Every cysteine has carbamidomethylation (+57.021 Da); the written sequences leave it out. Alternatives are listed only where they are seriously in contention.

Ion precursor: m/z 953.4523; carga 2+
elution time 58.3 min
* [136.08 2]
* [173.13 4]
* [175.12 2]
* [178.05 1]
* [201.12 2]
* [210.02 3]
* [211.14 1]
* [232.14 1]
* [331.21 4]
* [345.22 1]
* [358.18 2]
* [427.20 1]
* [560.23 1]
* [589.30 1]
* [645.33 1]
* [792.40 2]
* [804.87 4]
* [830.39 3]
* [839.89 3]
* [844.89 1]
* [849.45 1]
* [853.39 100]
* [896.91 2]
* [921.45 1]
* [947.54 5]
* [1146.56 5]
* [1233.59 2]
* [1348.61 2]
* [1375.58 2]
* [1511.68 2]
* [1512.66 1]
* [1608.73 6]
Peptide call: LSPPYS(+27.99)SPQEFAQDVGR (highly likely)
Modified residues: formylation on S6
Calculated mass: 1904.8905 Da
Error: -0.2 ppm
Intensity explained: 86%
Neutral mass: 1904.890 Da
Residues the ladder does not order: P8-Q9, A12-D14
What each peak is:
y1 175.12
y2 232.14
y3 331.21
y6 645.33
y7 792.40
y8 921.45
y10 1146.56
y11 1233.59
y12 1348.61
y13 1511.68
y14 1608.73
y14(2+) 804.87
y15(2+) 853.39
y16(2+) 896.91
b2 201.12
y15-17(2+) 844.89
a2 173.13
int(PPY) 358.18
int(PPYS(+27.99)S) 560.23
Imm-Y 136.08

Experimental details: Sample species: Homo sapiens. Conditions of this sample: strain: HEK293T; material: cells; genotype: FLAG-KAP1 overexpression. The protein sample was treated with trypsin for digestion. Measured on Q Exactive (HCD).